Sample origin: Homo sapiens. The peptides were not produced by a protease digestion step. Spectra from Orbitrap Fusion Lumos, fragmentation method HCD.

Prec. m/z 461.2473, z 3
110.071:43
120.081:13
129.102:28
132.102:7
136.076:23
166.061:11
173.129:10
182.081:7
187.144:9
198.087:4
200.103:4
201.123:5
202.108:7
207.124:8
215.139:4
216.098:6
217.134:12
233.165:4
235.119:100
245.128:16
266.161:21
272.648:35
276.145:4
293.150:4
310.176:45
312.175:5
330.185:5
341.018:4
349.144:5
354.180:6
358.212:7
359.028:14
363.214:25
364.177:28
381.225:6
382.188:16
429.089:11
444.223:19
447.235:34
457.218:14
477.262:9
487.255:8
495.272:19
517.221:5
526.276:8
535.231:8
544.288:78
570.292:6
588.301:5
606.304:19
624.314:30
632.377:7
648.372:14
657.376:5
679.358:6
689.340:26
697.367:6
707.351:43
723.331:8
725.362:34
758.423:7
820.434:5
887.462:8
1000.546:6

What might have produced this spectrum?
- HPFIETLPHKY | 0.99

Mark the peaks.
| m/z | ion |
|---|---|
| 235.119 | b_2 |
| 544.288 | y_4 |
| 310.176 | y_2 |
| 110.071 | Imm-H |
| 707.351 | b_6-H2O |
| 272.648 | y_4²⁺ |
| 447.235 | y_3 |
| 725.362 | b_6 |
| 624.314 | b_5 |
| 364.177 | b_3-H2O |
| 363.214 | PHK internal |
| 136.076 | Imm-Y |
| 266.161 | HK internal |
| 495.272 | b_4 |
| 606.304 | b_5-H2O |
| 245.128 | PF internal |
| 382.188 | b_3 |
| 120.081 | Imm-F |
| 217.134 | PF-CO internal |
| 477.262 | b_4-H2O |
| 187.144 | TL-CO internal |
| 487.255 | PFIE internal |
| 207.124 | a_2 |
| 887.462 | y_7 |
| 526.276 | y_4-H2O |
| 758.423 | y_6 |
| 358.212 | PFI internal |
| 182.081 | y_1 |
| 697.367 | a_6 |
| 354.180 | b_6-H2O²⁺ |
| 1000.546 | y_8 |
| 820.434 | b_7-H2O |
| 657.376 | y_5 |
| 588.301 | PFIET internal |
| 215.139 | TL internal |
| 293.150 | y_2-NH3 |

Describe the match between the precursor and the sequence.
Computed m/z 461.2470, giving +0.8 ppm error.

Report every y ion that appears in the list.
y1, y2, y3, y4, y5, y6, y7 and y8.

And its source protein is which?
Phosphatidylcholine translocator ABCB4 (ABCB4, P21439), residues 1161 to 1171.

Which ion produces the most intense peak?
At m/z 235.119 the ion is b_2, which denotes the first 2 residues (HP), charge 1+.